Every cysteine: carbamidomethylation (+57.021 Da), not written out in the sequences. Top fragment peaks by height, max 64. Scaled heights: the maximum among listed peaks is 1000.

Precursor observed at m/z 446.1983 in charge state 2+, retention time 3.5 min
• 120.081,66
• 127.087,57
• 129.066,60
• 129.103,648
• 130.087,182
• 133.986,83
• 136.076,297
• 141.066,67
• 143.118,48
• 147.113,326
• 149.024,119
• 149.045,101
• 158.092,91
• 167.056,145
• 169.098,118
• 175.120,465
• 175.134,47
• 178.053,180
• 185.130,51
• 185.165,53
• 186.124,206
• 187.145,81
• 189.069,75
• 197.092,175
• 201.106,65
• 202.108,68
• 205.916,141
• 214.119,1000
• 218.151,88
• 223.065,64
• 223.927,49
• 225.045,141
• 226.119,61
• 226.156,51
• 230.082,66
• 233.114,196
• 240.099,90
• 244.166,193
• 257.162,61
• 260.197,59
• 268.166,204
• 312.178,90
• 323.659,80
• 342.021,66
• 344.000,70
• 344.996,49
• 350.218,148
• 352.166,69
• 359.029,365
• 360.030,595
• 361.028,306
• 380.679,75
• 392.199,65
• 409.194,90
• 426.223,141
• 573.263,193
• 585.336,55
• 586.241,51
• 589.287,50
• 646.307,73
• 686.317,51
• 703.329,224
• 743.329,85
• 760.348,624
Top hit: MGGGYNHR (0.99)
PTMs: none; Elemental formula: C36H54N14O11S; Precursor error: +0.4 ppm; Matched intensity: 25%; Bonds covered: 7 of 7; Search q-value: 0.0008; Order taken from the database: none
Peak assignments:
- 136.076: imm. Y
- 158.092: y1-NH3
- 175.120: y1
- 189.069: b2
- 312.178: y2
- 323.659: y5^2
- 352.166: y6^2
- 380.679: y7^2
- 409.194: y3-NH3
- 426.223: y3
- 589.287: y4
- 646.307: y5
- 703.329: y6
- 743.329: y7-NH3
- 760.348: y7

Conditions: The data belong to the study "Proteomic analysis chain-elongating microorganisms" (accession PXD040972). Sample conditions: organism: Clostridium kluyveri-dominated enrichment culture; material: cell pellet; medium: mineral medium. Peptides were generated by digestion with trypsin. Setup: Q Exactive, HCD.